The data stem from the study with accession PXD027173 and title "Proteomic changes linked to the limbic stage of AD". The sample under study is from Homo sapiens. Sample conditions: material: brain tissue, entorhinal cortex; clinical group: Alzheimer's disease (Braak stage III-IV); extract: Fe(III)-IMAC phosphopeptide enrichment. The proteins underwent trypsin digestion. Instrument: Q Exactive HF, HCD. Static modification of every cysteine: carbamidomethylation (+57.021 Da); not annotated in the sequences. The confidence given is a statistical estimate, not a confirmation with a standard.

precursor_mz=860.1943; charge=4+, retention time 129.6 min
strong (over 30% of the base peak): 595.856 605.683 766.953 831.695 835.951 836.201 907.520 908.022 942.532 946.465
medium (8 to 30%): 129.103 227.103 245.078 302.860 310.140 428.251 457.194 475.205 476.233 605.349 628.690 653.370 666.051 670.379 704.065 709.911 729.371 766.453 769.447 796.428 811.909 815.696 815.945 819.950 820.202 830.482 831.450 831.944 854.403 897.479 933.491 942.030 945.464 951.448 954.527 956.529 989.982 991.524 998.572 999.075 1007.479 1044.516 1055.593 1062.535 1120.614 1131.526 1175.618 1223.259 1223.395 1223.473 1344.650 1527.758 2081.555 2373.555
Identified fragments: y10(2+) (595.856), y11(2+) +D (653.370), y12(2+) +I (709.911), y13(2+) +I (766.453), y14(2+) +Q (830.482), y16(2+) +PG (907.520), y16(3+) (605.349), b4 (428.251), b6 +LE (670.379), b7 +V (769.447), b9 +GQ (954.527), b12 +M[Oxidation]EN (1344.650), b13(2+) +I (729.371), y17-H3PO4(2+) (942.030), y18-H3PO4(2+) (998.572), y19-H3PO4(2+) (1055.593), y16(3+) M+1 (605.683), y13(2+) M+1 (766.953), y16(2+) M+1 (908.022)
Plausible peptides:
- KIGELEVGQM[Oxidation]ENIS[Phospho]PGQIIDEPIRPVNIPR 90%
Modified residues: oxidation on M10 and phosphorylation on S14; Elemental formula: C146H246N41O50PS; Calculated monoisotopic mass: 3436.7426 Da; Mass error: +1.6 ppm; Share of listed intensity explained: 34%; Bonds covered: 12 of 29; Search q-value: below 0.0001; From protein: Unconventional myosin-Va (MYO5A, Q9Y4I1); Position in protein: 1439-1468; Measured neutral mass: 3436.748 Da